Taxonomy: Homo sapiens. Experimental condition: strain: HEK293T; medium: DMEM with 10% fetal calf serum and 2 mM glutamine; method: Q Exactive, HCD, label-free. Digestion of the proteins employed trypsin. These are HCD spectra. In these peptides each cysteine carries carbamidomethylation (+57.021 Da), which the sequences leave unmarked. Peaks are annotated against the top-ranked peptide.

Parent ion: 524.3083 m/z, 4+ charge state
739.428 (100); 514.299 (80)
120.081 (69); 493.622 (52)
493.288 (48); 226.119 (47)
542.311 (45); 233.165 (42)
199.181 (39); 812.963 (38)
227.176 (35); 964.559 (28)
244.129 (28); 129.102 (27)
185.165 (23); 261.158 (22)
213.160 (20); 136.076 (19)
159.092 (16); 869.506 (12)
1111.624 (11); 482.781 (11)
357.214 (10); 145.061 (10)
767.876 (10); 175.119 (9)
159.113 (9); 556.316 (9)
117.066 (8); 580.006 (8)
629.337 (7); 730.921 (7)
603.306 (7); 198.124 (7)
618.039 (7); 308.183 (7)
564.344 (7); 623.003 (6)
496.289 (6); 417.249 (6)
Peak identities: 739.428 -> y15++ | 514.299 -> y6 | 120.081 -> Imm-F | 493.622 -> y15+++ isotope | 493.288 -> y15+++ | 226.119 -> b3-H2O | 542.311 -> y16+++ | 199.181 -> int LL-CO | 812.963 -> y16++ | 227.176 -> int LL | 244.129 -> b3 | 129.102 -> y1-H2O | 185.165 -> int VL-CO | 261.158 -> y3 | 213.160 -> int VL | 869.506 -> y17++ | 1111.624 -> b11 | 357.214 -> b4 | 145.061 -> b2 | 556.316 -> b11++ | 117.066 -> a2 | 580.006 -> y17+++ | 730.921 -> y15-NH3++ | 417.249 -> y5
Call: GSVLLFPSRPGLLKDPGVGGK
How sure: firm
Competing matches: nothing close
PTMs: none | Monoisotopic mass: 2093.1997 Da | Error: +2.1 ppm | Bond coverage: 9 of 20 | Source protein: tRNA (34-2'-O)-methyltransferase regulator WDR6 (WDR6, Q9NNW5) | Protein positions: 513-533 | Neutral mass: 2093.204 Da | Stretches of unproven order: G1-S2, P7-G11, L12-D15, G17-V18, G19-K21